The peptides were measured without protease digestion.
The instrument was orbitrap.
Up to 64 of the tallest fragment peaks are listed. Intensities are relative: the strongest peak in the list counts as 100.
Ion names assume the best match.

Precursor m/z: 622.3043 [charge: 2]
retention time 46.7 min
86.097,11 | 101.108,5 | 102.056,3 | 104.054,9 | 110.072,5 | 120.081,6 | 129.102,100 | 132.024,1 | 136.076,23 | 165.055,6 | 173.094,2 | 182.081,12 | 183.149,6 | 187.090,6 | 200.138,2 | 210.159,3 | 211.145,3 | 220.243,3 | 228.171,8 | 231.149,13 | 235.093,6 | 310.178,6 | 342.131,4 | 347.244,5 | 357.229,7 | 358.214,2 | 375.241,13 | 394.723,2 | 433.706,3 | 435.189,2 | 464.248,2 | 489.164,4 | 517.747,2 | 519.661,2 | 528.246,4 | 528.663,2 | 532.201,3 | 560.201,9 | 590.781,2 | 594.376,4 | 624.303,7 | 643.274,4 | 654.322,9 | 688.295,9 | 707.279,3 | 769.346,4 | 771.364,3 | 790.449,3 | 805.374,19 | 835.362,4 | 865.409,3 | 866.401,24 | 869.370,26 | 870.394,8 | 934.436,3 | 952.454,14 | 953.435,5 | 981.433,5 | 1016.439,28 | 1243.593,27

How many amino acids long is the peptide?
Peptide length = 10 residues.

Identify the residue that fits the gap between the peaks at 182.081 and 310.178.
gap=128.097; residue=lysine (K); residue mass=128.095

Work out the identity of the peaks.
182.081 → y1
310.178 → y2
528.246 → y4
643.274 → y5
869.370 → y7
435.189 → y7^2
1016.439 → y8
228.171 → b2
375.241 → b3
934.436 → b8
464.248 → y4-CH4SO
805.374 → y7-CH4SO
210.159 → b2-H2O
211.145 → b2-NH3
357.229 → b3-H2O
358.214 → b3-NH3
101.108 → a1
347.244 → a3
342.131 → internal PED
489.164 → internal PEDM(+15.99)
560.201 → internal PEDM(+15.99)A
688.295 → internal PEDM(+15.99)AK
102.056 → imm E
104.054 → imm M
120.081 → imm F
136.076 → imm Y

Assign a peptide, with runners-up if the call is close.
KVFPEDM(+15.99)AKY [very high]

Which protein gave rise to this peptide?
Mediator of RNA polymerase II transcription subunit 10 (MED10, Q9BTT4), residues 115 to 124.

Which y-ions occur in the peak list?
y1, y2, y4, y5, y7 and y8.